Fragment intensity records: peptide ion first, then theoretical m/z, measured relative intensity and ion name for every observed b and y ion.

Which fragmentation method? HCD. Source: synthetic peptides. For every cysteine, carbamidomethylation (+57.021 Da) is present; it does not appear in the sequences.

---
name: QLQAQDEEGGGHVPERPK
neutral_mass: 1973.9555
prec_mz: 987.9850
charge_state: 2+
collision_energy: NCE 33
mz_values: [1605.76, 1534.72, 1406.67, 1291.64, 1250.54, 1162.60, 1033.55, 976.53, 923.96, 919.51, 867.41, 862.49, 803.38, 725.43, 703.84, 646.32, 626.36, 529.31, 517.28, 400.27, 370.21, 244.17, 242.15]
intensity_values: [13.8, 11.1, 18.5, 19.2, 2.2, 13.5, 23.3, 5.8, 2.0, 6.2, 4.3, 5.5, 6.4, 12.9, 2.1, 4.3, 100.0, 1.7, 1.6, 9.5, 2.8, 3.8, 5.7]
ion: ["y15+", "y14+", "y13+", "y12+", "b12+", "y11+", "y10+", "y9+", "y17++", "y8+", "y16++", "y7+", "y15++", "y6+", "y13++", "y12++", "y5+", "y4+", "y10++", "y3+", "b3+", "y2+", "b2+"]

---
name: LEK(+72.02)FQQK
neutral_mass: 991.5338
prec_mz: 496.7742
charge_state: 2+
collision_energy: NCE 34
mz_values: [879.46, 750.41, 718.38, 590.32, 550.30, 443.25, 440.23, 403.23, 375.71, 275.17, 243.13, 147.11]
intensity_values: [64.4, 100.0, 1.4, 2.5, 68.6, 32.6, 1.1, 16.8, 7.7, 25.0, 26.8, 22.3]
ion: ["y6+", "y5+", "b5+", "b4+", "y4+", "b3+", "y6++", "y3+", "y5++", "y2+", "b2+", "y1+"]

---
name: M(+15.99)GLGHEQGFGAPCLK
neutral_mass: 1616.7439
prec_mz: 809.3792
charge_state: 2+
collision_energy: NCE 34
mz_values: [1101.48, 849.43, 650.81, 641.27, 515.72, 318.15, 260.20, 205.06, 147.11]
intensity_values: [100.0, 44.1, 25.1, 61.1, 36.4, 50.1, 60.4, 43.5, 79.7]
ion: ["b11+", "y8+", "y12++", "b6+", "b10++", "b3+", "y2+", "b2+", "y1+"]

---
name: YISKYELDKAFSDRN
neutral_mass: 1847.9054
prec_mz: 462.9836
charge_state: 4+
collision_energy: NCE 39
mz_values: [1194.57, 1065.53, 952.45, 837.42, 786.89, 723.37, 709.33, 679.32, 638.29, 597.79, 533.27, 491.22, 476.73, 419.21, 404.19, 289.16, 277.15, 133.06]
intensity_values: [6.0, 17.0, 31.0, 39.0, 8.0, 9.0, 100.0, 19.0, 98.0, 7.0, 6.0, 77.0, 8.0, 16.0, 15.0, 51.0, 7.0, 15.0]
ion: ["y10+", "y9+", "y8+", "y7+", "y13++", "b12++", "y6+", "y11++", "y5+", "y10++", "y9++", "y4+", "y8++", "y7++", "y3+", "y2+", "b2+", "y1+"]

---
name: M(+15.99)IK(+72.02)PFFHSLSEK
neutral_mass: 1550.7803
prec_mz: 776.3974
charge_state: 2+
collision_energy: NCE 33
mz_values: [1291.67, 1091.55, 994.50, 989.49, 847.43, 700.36, 646.34, 563.30, 546.28, 476.27, 461.24, 363.19, 276.16, 261.13, 147.11]
intensity_values: [21.8, 100.0, 6.5, 4.5, 16.1, 16.1, 14.1, 15.3, 6.3, 4.4, 45.5, 7.2, 2.4, 11.8, 9.4]
ion: ["y10+", "y9+", "y8+", "b7+", "y7+", "y6+", "y10++", "y5+", "y9++", "y4+", "b3+", "y3+", "y2+", "b2+", "y1+"]

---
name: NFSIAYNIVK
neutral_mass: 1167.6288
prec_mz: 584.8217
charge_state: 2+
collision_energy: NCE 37
mz_values: [1054.59, 907.52, 820.49, 707.41, 636.37, 473.31, 462.23, 359.27, 349.15, 262.12, 246.18, 147.11]
intensity_values: [1.0, 57.0, 29.0, 70.0, 36.0, 32.0, 49.0, 21.0, 100.0, 74.0, 37.0, 25.0]
ion: ["y9+", "y8+", "y7+", "y6+", "y5+", "y4+", "b4+", "y3+", "b3+", "b2+", "y2+", "y1+"]

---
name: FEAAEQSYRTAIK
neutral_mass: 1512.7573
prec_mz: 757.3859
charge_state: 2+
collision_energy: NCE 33
mz_values: [1367.66, 1254.57, 1183.54, 1082.49, 684.33, 627.79, 592.27, 541.75, 432.28, 331.23, 277.12, 260.20, 147.11]
intensity_values: [41.0, 100.0, 27.0, 32.0, 2.0, 9.0, 54.0, 7.0, 26.0, 33.0, 3.0, 60.0, 100.0]
ion: ["b12+", "b11+", "b10+", "b9+", "b12++", "b11++", "b10++", "b9++", "y4+", "y3+", "b2+", "y2+", "y1+"]